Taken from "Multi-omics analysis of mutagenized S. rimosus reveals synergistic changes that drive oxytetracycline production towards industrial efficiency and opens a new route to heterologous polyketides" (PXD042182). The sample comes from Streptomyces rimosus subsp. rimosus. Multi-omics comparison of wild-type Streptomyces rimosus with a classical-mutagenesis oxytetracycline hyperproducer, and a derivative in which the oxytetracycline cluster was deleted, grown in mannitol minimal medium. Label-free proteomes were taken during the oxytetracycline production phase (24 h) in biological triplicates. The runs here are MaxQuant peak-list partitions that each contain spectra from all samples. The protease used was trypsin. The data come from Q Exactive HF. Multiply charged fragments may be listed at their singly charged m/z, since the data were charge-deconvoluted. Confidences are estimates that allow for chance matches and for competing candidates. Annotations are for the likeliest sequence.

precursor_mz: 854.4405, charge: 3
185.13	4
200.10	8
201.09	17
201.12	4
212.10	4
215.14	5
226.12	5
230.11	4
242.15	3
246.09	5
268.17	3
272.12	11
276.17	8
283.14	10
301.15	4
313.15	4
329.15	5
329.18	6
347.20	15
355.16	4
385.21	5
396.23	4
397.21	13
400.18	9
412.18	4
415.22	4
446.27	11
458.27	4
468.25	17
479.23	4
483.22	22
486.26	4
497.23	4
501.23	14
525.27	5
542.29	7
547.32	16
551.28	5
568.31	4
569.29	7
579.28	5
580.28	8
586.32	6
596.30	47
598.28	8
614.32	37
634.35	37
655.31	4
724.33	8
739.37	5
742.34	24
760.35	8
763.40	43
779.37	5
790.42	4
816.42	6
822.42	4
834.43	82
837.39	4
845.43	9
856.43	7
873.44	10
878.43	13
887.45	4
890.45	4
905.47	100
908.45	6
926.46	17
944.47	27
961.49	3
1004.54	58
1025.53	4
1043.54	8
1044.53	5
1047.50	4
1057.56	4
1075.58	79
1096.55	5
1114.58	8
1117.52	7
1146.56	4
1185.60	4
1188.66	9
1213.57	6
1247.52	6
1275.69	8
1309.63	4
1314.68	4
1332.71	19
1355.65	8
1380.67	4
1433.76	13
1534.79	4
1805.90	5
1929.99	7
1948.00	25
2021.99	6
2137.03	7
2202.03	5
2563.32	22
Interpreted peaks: 185.13 is int. IA, 200.10 is int. AQ, 201.09 is b2, 201.12 is int. SI, 212.10 is int. QT-H2O, 215.14 is int. TI, 226.12 is int. PAG, 230.11 is int. QT, 242.15 is int. AVA, 272.12 is b3, 276.17 is y2, 283.14 is int. AQT-H2O, 301.15 is int. AQT, 313.15 is int. PAGS, 329.15 is int. EAQ, 329.18 is int. GSIA, 347.20 is y3, 400.18 is b4, 446.27 is y4, 483.22 is b5-H2O, 501.23 is b5, 547.32 is y5, 586.32 is y12-NH3²⁺, 596.30 is b6-H2O, 614.32 is b6, 634.35 is y6, 763.40 is y7, 816.42 is y8-H2O, 834.43 is y8, 887.45 is y9-H2O, 905.47 is y9, 908.45 is b10-H2O, 926.46 is b10, 1004.54 is y10, 1057.56 is y11-H2O, 1075.58 is y11, 1188.66 is y12, 1275.69 is y13, 1332.71 is y14, 1355.65 is b15-H2O, 1433.76 is y15, 1929.99 is y21-H2O, 1948.00 is y21
Rank 1: AEAQTIPAGSTTTGSIAVAAESTVATR, 0.99
Mods: none
Error: +0.6 ppm
Explained intensity: 68%
Backbone bonds with an ion: 20 of 26
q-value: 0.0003
Protein match: FeS cluster assembly protein SufD (sufD, A0ABY3Z9H1)
Position in protein: 2-28
Organism: Streptomyces rimosus
Residues the ladder does not order: A1-E2, P7-S10, T26-R27